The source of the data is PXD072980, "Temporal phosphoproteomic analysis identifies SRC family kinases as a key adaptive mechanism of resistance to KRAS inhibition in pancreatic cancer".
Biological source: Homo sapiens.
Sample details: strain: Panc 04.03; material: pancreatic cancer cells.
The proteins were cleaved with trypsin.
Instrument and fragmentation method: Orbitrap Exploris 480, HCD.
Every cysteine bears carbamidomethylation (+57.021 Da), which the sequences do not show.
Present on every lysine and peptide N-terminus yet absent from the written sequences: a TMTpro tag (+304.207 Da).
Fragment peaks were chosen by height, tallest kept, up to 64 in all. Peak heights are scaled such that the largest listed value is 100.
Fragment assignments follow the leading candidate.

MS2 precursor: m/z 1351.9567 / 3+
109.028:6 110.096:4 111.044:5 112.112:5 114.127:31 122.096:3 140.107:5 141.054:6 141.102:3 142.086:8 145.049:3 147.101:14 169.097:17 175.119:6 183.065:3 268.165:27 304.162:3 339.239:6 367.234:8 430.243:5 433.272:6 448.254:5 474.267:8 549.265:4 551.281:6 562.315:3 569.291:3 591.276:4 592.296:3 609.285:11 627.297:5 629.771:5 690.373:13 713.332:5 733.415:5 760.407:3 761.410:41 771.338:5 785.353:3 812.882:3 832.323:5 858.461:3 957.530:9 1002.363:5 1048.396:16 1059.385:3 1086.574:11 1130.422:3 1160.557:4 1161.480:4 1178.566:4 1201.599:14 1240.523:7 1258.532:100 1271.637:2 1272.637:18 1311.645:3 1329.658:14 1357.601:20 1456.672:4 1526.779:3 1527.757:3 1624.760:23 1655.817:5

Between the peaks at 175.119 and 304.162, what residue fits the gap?
The gap comes to 129.043. The residue that fits is glutamate (E), residue mass 129.043.

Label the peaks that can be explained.
141.102 -> int AP-CO; 169.097 -> int AP; 175.119 -> y1; 268.165 -> int APV; 304.162 -> y2; 367.234 -> int VPAV; 433.272 -> b1; 474.267 -> y4; 562.315 -> b2; 629.771 -> y10++; 690.373 -> b3; 733.415 -> a4; 761.410 -> b4; 812.882 -> y14++; 832.323 -> y6; 858.461 -> b5; 957.530 -> b6; 1048.396 -> y8; 1086.574 -> b7; 1161.480 -> y9; 1201.599 -> b8; 1240.523 -> y10-H2O; 1258.532 -> y10; 1272.637 -> b9; 1311.645 -> b10-H2O; 1329.658 -> b10; 1357.601 -> y11; 1456.672 -> y12; 1527.757 -> b12; 1624.760 -> y14; 1655.817 -> b14

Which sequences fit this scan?
  QEQAPVEDAGPTGANEDDSDVPAVVPLSEY(ph)DAVER (secure, 99%)